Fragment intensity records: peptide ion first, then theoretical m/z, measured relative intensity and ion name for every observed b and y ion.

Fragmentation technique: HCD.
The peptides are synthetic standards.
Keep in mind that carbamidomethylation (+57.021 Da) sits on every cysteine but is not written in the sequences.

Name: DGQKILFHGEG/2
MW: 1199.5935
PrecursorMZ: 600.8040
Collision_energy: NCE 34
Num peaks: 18
173.06 420 b2+
262.10 80 y3+
301.11 310 b3+
399.16 999 y4+
429.21 150 b4+
450.75 110 y8++
470.26 260 b8++
498.77 240 b9++
542.29 320 b5+
543.29 320 y10++
546.23 440 y5+
563.29 220 b10++
655.38 220 b6+
659.31 390 y6+
772.40 430 y7+
802.45 360 b7+
900.49 230 y8+
939.50 70 b8+

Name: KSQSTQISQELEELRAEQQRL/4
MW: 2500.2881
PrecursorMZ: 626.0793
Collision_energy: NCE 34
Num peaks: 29
132.10 100 y1+
216.13 30 b2+
266.64 10 b5++
288.20 20 y2+
330.67 50 b6++
344.19 80 b3+
387.21 40 b7++
430.73 100 b8++
431.22 90 b4+
450.75 120 y7++
505.27 20 y12+++
507.30 300 y8++
532.27 140 b5+
544.32 110 y4+
559.28 60 b10++
571.82 290 y9++
636.34 879 y10++
660.33 729 b6+
673.36 30 y5+
692.88 999 y11++
744.40 100 y6+
757.40 969 y12++
773.42 220 b7+
821.43 589 y13++
860.45 70 b8+
864.95 959 y14++
921.49 150 y15++
988.51 20 b9+
1117.55 20 b10+

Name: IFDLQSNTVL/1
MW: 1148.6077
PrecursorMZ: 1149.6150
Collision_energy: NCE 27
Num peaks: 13
231.17 10 y2+
261.16 140 b2+
376.19 999 b3+
489.27 390 b4+
533.29 10 y5+
617.33 629 b5+
661.35 100 y6+
704.36 290 b6+
774.44 20 y7+
818.40 210 b7+
889.46 20 y8+
919.45 450 b8+
1018.52 190 b9+

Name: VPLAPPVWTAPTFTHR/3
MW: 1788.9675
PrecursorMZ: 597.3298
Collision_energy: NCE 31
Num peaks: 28
175.12 200 y1+
197.13 90 b2+
207.12 380 y3++
310.21 40 b3+
312.18 30 y2+
331.17 10 y5++
379.70 420 y6++
381.25 100 b4+
413.23 60 y3+
415.22 60 y7++
465.74 10 y8++
478.30 70 b5+
558.78 30 y9++
560.29 140 y4+
575.36 110 b6+
656.84 40 y11++
661.34 130 y5+
674.42 280 b7+
705.37 410 y12++
740.89 20 y13++
758.39 999 y6+
829.43 210 y7+
860.50 80 b8+
930.48 180 y8+
961.55 20 b9+
1032.59 20 b10+
1116.56 70 y9+
1312.68 20 y11+

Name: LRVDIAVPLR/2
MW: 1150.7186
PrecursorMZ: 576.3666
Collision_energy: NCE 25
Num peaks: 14
175.12 639 y1+
270.19 200 b2+
369.26 70 b3+
385.26 220 y3+
484.29 999 b4+
484.32 60 y4+
519.82 80 y9++
555.36 290 y5+
597.37 80 b5+
668.45 939 y6+
767.48 529 b7+
783.47 120 y7+
882.54 340 y8+
977.61 460 b9+

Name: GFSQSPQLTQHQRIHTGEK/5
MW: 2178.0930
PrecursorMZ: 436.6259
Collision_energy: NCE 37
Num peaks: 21
147.11 879 y1+
205.10 749 b2+
276.16 120 y2+
292.13 120 b3+
333.18 639 y3+
420.74 80 y7++
434.22 999 y4+
445.57 200 y11+++
483.26 70 y12+++
484.77 300 y8++
507.22 80 b5+
553.30 829 y9++
571.28 380 y5+
617.33 300 y10++
667.85 749 y11++
684.37 210 y6+
724.39 559 y12++
788.42 280 y13++
840.47 300 y7+
968.53 420 y8+
1105.59 250 y9+

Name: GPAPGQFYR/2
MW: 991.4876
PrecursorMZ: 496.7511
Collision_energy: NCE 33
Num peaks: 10
155.08 539 b2+
175.12 50 y1+
226.12 150 b3+
338.18 20 y2+
384.20 430 y6++
485.25 70 y3+
613.31 60 y4+
670.33 300 y5+
767.38 999 y6+
838.42 260 y7+

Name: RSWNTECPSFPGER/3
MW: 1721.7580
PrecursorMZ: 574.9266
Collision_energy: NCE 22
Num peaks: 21
229.62 70 y4++
303.16 20 y5++
323.16 30 b5++
361.18 20 y3+
387.68 170 b6++
395.20 639 y7++
430.22 10 b3+
458.24 330 y4+
467.70 120 b7++
475.21 360 y8++
544.26 100 b4+
559.74 40 b9++
605.30 120 y5+
633.27 10 b10++
645.31 160 b5+
692.34 90 y6+
774.35 649 b6+
789.39 999 y7+
934.38 360 b7+
949.42 240 y8+
1265.54 30 b10+

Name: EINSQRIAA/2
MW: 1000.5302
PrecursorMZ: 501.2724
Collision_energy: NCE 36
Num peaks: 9
161.09 100 y2+
243.13 70 b2+
430.28 130 y4+
558.34 140 y5+
645.37 440 y6+
728.37 70 b6+
759.41 999 y7+
841.45 10 b7+
872.49 20 y8+

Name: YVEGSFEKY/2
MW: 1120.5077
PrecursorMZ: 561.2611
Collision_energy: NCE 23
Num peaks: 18
182.08 80 y1+
263.14 629 b2+
310.18 80 y2+
392.18 100 b3+
430.20 20 y7++
439.22 30 y3+
449.20 10 b4+
470.72 20 b8++
479.73 30 y8++
536.24 10 b5+
586.29 40 y4+
673.32 40 y5+
683.30 10 b6+
730.34 250 y6+
812.35 40 b7+
859.38 999 y7+
940.44 40 b8+
958.45 100 y8+

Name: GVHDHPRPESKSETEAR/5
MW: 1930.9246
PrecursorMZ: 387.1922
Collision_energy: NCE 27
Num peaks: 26
157.10 120 b2+
175.12 220 y1+
238.63 70 y4++
246.16 849 y2+
273.62 230 b5++
294.16 60 b3+
322.15 80 b6++
375.20 519 y3+
378.52 90 y10+++
409.18 130 b4+
414.21 80 b11+++
430.55 110 y11+++
454.23 70 y8++
462.90 999 y12+++
476.25 659 y4+
508.59 290 y13+++
546.24 50 b5+
546.93 110 y14+++
556.77 60 b10++
567.28 130 y10++
592.62 70 y15+++
605.29 200 y5+
620.81 60 b11++
692.32 210 y6+
693.85 210 y12++
907.45 50 y8+

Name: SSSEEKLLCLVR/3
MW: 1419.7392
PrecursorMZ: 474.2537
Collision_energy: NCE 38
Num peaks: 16
175.07 260 b2+
175.12 350 y1+
274.19 150 y2+
387.27 270 y3+
451.29 130 y7++
515.81 40 y8++
547.30 789 y4+
580.33 20 y9++
623.84 50 y10++
660.39 999 y5+
667.36 20 y11++
761.37 40 b7+
773.47 949 y6+
901.57 250 y7+
1030.61 160 y8+
1159.65 20 y9+

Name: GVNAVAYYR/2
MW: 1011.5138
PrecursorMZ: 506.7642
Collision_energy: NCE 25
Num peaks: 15
136.07 20 Y immonium
157.10 140 b2+
175.12 20 y1+
271.14 270 b3+
336.18 10 y5++
338.18 50 y2+
342.18 290 b4+
428.72 60 y7++
441.25 90 b5+
501.25 220 y3+
512.28 30 b6+
572.28 999 y4+
671.35 659 y5+
742.39 280 y6+
856.43 450 y7+